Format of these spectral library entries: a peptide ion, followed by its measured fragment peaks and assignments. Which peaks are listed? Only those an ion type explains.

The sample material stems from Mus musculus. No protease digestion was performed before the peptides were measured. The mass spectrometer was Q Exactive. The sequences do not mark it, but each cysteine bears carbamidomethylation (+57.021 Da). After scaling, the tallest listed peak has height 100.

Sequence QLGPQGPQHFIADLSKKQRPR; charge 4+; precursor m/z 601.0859
[101.0714]=5 = a1;[110.0717]=24 = H immonium;[120.0809]=12 = F immonium;[127.0868]=16 = GP-CO internal;[155.0813]=11 = GP internal;[214.1545]=10 = a2;[224.1391]=3 = b2-H2O;[225.1230]=4 = b2-NH3
[242.1500]=3 = b2;[283.1409]=5 = GPQ internal;[396.2233]=4 = b4;[463.2346]=6 = b9-H2O^2;[526.5420]=3 = y18^4;[532.6403]=3 = y13^3;[540.8000]=2 = y19^4;[626.6879]=11 = y16^3
[788.4015]=5 = b8-H2O;[862.4855]=2 = y14^2;[1012.6382]=26 = y8;[1198.6919]=14 = y10;[1311.7842]=24 = y11;[1458.8474]=37 = y12;[1595.9067]=13 = y13;[1821.0120]=23 = y15
[1878.0349]=76 = y16;[1988.0862]=6 = y17-H2O;[1989.0725]=66 = y17-NH3;[2103.1526]=42 = y18;[2160.1738]=100 = y19
ID confidence: 0.99

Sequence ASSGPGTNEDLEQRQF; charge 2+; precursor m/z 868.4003
[450.2468]=6 = y3;[578.3050]=26 = y4;[707.3477]=34 = y5;[745.8476]=34 = y13^2;[780.3515]=8 = y14-H2O^2;[820.4232]=17 = y6;[935.4478]=18 = y7;[1178.5311]=15 = y9
[1433.6504]=100 = y12;[1735.7720]=99 = precursor
ID confidence: 0.99